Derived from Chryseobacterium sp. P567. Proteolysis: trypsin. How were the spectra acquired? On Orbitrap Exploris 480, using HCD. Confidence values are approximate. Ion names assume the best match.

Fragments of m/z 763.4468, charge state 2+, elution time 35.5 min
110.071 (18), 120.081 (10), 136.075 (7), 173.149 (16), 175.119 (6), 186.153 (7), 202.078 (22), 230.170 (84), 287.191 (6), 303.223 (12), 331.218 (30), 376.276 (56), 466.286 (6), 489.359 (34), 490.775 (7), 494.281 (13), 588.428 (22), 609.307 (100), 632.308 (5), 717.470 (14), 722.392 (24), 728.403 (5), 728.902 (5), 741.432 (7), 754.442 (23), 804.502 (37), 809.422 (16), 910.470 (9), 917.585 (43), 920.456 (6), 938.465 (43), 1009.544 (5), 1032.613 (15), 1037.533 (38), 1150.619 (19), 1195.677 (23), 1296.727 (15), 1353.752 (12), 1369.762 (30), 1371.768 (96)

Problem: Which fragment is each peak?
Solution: 376.276: y1, 489.359: y2, 588.428: y3, 717.470: y4, 804.502: y5, 917.585: y6, 1032.613: y7, 1195.677: y8, 331.218: b1, 494.281: b2, 609.307: b3, 722.392: b4, 809.422: b5, 938.465: b6, 1037.533: b7, 1150.619: b8, 920.456: b6-H2O, 303.223: a1, 466.286: a2, 910.470: a6, 1009.544: a7, 754.442: p-H2O^2+, 136.075: Y immonium, 230.170: cleaved tag

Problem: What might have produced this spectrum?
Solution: [+229.1629]-TYDISEVLK[+229.1629]
Chance of being right: 0.99

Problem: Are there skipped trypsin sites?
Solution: No, none.

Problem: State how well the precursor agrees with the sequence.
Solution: Compared with the calculated m/z (763.4475), the error amounts to -1.0 ppm.

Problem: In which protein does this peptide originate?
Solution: TonB-dependent siderophore receptor (EU348_10515, A0A411DMP3, Chryseobacterium indologenes), residues 157 to 165.